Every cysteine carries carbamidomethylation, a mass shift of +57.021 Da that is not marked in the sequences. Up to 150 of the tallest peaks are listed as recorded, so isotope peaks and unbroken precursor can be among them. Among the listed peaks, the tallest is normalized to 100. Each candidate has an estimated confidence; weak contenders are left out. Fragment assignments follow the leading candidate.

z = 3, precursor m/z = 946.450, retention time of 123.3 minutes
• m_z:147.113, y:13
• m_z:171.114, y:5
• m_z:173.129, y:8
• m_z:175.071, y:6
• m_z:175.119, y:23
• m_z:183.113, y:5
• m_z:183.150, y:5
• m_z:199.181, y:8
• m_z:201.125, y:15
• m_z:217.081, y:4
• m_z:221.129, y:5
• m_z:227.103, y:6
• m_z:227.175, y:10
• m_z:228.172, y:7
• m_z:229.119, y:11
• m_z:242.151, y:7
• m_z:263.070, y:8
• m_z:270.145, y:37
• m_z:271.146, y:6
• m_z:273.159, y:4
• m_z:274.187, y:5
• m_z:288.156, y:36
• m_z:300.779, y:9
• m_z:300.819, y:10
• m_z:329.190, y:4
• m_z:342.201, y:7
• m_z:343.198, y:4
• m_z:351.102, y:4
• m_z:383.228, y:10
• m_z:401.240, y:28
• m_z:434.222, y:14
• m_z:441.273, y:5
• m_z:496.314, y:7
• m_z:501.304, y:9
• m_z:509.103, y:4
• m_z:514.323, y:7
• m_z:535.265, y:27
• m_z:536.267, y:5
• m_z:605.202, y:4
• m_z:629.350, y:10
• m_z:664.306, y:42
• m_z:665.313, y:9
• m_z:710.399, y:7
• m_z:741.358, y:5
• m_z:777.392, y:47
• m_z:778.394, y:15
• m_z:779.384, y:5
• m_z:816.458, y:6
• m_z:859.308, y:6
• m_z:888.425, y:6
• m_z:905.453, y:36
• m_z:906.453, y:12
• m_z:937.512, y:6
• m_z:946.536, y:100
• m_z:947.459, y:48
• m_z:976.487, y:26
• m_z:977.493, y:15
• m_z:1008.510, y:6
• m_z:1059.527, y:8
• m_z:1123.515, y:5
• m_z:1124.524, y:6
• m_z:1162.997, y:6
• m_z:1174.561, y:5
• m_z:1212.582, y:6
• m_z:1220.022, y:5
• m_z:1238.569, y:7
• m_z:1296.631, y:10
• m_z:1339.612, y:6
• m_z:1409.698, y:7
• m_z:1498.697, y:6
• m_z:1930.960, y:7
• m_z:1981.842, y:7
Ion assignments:
ion	m/z
y1	175.119
y2	274.187
y3	434.222
y4	535.265
y5	664.306
y6	777.392
y7	905.453
y8	976.487
y9	1123.515
y11	1339.612
y16	1981.842
b2	175.071
b3	288.156
b4	401.240
b5	514.323
b6	629.350
y7-17	888.425
y9-64	1059.527
b3-18	270.145
b4-18	383.228
b5-18	496.314
b7-18	710.399
b13-17(2+)	741.358
internal SI-28	173.129
internal SI-18	183.113
internal IL-28	199.181
internal SI	201.125
internal TD	217.081
internal IL	227.175
internal VK	228.172
internal LD	229.119
internal QL	242.151
internal DM(ox)	263.070
internal LLD	342.201
internal DVK	343.198
internal LLDV	441.273
b3-18 M+1	271.146
y4 M+1	536.267
y5 M+1	665.313
y6 M+1	778.394
y7 M+1	906.453
y8 M+1	977.493
y9 M+1	1124.524
First choice: SSILLDVKPWDDETDM(ox)AQLETCVR 99%
Molecular formula: C120H193N31O44S2 | Theoretical neutral mass: 2836.3259 Da | Matched intensity: 64% | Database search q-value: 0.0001 | Measured neutral mass: 2836.328 Da | Order not shown by the fragments: V7-K8, P9-E13, T14-D15

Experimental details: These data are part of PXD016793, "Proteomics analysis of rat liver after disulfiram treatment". The sample originates from Rattus norvegicus. Sample conditions: strain: Sprague-Dawley; material: liver; treatment: disulfiram; dose: 100 mg/kg body weight; medium: standard diet; time: 12 weeks. The peptides result from digestion with trypsin. Instrument and fragmentation method: Q Exactive, HCD.